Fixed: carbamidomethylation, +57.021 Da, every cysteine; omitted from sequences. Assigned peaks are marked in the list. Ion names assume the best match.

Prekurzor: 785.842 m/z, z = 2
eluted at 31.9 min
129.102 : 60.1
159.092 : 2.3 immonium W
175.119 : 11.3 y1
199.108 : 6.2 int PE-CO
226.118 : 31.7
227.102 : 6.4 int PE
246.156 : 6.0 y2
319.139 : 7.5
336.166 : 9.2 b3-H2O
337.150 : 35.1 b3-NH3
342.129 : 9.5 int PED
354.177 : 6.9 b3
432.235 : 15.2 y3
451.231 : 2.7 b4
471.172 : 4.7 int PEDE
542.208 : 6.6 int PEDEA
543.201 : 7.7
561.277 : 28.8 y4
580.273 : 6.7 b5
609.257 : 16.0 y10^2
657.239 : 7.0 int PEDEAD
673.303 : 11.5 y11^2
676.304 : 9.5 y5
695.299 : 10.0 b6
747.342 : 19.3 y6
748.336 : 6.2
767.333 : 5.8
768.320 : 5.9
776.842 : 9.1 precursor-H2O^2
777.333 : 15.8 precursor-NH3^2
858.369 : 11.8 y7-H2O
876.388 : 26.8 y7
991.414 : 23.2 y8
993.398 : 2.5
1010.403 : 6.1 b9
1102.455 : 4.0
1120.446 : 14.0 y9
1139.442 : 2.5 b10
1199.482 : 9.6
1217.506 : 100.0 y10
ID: (-17.03)-QNKPEDEADEWAR
How sure: 99%
Could also be: -
Modifications: cyclisation to pyroglutamate on the N-terminus; Theoretical neutral mass: 1569.6696 Da; Intensity explained: 76%; Protein: LIM domain-binding protein 3 (LDB3, O75112); Protein positions: 253-265; Organism: Homo sapiens

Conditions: This sample is of Homo sapiens origin. These are HCD spectra.